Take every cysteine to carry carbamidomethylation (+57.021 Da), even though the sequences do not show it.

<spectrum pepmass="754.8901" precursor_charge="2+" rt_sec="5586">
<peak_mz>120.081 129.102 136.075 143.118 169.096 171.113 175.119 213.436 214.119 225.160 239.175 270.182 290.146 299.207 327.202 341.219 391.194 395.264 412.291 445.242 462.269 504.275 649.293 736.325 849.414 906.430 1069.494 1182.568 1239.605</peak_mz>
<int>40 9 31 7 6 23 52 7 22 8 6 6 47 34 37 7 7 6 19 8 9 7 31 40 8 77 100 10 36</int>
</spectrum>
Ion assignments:
175.119  y1 +R
290.146  y2 +D
649.293  y5 +PFD
736.325  y6 +S
849.414  y7 +L
906.430  y8 +G
1069.494  y9 +Y
1182.568  y10 +L
1239.605  y11 +G
171.113  b2 +IG
270.182  b3 +V
327.202  b4 +G
143.118  a2
299.207  a4
214.119  int GVG
391.194  int GLYG
445.242  int LSPF
120.081  F immonium
136.075  Y immonium
Match: IGVGLYGLSPFDDR (99%)
Molecular formula: C69H105N17O21 | Calculated monoisotopic mass: 1507.7671 Da | Share of listed intensity explained: 88% | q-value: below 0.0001 | Neutral mass: 1507.766 Da

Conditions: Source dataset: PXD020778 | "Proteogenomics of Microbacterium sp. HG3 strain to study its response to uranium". Source organism: Microbacterium sp. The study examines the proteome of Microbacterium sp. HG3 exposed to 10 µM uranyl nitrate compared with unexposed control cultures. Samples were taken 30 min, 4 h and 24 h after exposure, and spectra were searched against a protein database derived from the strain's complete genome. Sample conditions: strain: HG3. Digestion protease: trypsin. Spectrometer: Q Exactive HF.